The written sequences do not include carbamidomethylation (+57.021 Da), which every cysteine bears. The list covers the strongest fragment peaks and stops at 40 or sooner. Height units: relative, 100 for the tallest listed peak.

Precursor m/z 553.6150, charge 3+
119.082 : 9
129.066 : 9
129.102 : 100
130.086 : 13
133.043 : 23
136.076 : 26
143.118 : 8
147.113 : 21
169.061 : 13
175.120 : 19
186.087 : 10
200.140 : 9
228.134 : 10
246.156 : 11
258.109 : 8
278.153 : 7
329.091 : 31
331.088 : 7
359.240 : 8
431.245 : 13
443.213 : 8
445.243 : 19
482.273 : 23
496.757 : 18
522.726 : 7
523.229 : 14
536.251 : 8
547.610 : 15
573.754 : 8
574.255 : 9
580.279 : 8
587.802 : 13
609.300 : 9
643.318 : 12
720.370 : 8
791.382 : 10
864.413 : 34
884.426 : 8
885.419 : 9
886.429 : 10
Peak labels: y1-H2O = 129.10; y4 = 482.27; y1 = 147.11; precursor-H2O 3+ = 547.61; y11 2+ = 587.80; y1-NH3 = 130.09; y12-NH3 2+ = 643.32; y7 = 791.38; b6-H2O = 609.30; y5-NH3 = 580.28; b2 = 258.11
Proposed sequence: QEVQAALQGHDPTHK
Confidence in the match: 90%
Mods: none
Formula: C70H111N23O24
Intensity explained: 38%
Bonds covered: 5 of 14
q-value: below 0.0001
Measured neutral mass: 1657.823 Da

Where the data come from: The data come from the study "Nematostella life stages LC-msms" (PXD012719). The biological source of the sample is Nematostella vectensis. The sample was digested using trypsin. Instrument and fragmentation method: Q Exactive, HCD.